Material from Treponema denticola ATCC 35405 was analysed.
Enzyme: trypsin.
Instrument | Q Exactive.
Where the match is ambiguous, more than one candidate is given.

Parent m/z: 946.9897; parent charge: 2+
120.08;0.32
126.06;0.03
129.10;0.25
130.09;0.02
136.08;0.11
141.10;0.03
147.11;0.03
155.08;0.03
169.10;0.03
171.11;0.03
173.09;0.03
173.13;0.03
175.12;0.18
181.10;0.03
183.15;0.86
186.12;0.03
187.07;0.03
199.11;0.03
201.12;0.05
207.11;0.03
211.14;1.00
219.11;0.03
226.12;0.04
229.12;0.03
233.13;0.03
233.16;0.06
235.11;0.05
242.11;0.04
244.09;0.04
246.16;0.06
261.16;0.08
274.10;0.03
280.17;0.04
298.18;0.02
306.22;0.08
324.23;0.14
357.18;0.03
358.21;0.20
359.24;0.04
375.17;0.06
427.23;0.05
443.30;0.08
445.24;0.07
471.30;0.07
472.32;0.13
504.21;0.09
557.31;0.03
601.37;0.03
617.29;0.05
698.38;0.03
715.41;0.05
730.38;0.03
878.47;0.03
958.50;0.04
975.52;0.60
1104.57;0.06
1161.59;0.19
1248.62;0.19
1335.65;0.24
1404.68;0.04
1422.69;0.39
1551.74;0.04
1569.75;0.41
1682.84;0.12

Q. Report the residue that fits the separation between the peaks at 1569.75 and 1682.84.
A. A residue mass of 113.08, that of leucine or isoleucine (L/I), matches the observed gap of 113.09.

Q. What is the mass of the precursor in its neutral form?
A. 1891.965 Da, the result of (m/z minus 1.00728) times 2.

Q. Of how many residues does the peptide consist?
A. Residues: 17.

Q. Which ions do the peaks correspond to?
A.
F immonium: 120.08
Y immonium: 136.08
y1: 175.12
a2: 183.15
int(GE): 187.07
int(FS-CO): 207.11
b2: 211.14
int(IF-CO): 233.16
int(FS): 235.11
int(NE): 244.09
y2: 246.16
int(IF): 261.16
int(SGE): 274.10
b3-H2O: 306.22
b3: 324.23
int(NEL): 357.18
int(PIF): 358.21
y3: 359.24
int(PYN): 375.17
a4: 443.30
int(PIFS): 445.24
b4: 471.30
y4: 472.32
int(EPYN): 504.21
y5: 601.37
int(PYNEL): 617.29
y6-NH3: 698.38
y6: 715.41
y7: 878.47
y8-NH3: 958.50
y8: 975.52
y9: 1104.57
y10: 1161.59
y11: 1248.62
y12: 1335.65
y13-H2O: 1404.68
y13: 1422.69
y14-H2O: 1551.74
y14: 1569.75
y15: 1682.84

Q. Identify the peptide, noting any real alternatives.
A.
1. LPIFSSSGEPYNELLAR: very strong

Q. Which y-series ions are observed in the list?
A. y1, y2, y3, y4, y5, y6, y7, y8, y9, y10, y11, y12, y13, y14 and y15.

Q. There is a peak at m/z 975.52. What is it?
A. Assignment for m/z 975.52: y8, i.e. the last 8 residues (PYNELLAR), charge 1+.